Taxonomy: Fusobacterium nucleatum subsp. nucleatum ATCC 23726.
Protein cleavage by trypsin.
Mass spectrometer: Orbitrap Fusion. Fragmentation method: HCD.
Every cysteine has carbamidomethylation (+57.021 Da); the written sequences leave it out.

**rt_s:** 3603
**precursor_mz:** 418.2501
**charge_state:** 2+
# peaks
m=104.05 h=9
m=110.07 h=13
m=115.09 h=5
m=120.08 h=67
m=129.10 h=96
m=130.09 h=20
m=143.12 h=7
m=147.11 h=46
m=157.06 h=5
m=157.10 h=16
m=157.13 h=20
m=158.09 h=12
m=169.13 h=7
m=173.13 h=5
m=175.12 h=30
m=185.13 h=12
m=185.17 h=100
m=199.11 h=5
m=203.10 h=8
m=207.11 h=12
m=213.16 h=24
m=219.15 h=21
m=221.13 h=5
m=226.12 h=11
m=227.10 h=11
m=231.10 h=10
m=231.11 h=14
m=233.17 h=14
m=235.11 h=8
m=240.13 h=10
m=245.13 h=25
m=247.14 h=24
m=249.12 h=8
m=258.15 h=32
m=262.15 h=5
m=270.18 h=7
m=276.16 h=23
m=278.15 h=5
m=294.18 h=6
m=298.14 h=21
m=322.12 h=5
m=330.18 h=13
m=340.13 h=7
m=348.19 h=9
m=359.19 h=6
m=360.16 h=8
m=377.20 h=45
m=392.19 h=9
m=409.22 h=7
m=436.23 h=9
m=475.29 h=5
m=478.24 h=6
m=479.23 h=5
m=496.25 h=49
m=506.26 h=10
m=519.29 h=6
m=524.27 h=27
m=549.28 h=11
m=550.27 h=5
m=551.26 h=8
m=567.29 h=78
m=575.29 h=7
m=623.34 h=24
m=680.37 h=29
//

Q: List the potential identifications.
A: VIVFTEK
Assignment confidence: 0.99
Alternative assignments: n/a

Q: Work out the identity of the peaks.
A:
ion	m/z
imm. F	120.08
y1-H2O	129.10
y1-NH3	130.09
y1	147.11
a2	185.17
b2	213.16
y2-H2O	258.15
y2	276.16
internal-VFT-H2O	330.18
internal-VFT	348.19
y3-H2O	359.19
y3	377.20
y4-H2O	506.26
y4	524.27
y5	623.34

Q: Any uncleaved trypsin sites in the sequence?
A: Missed sites: 0.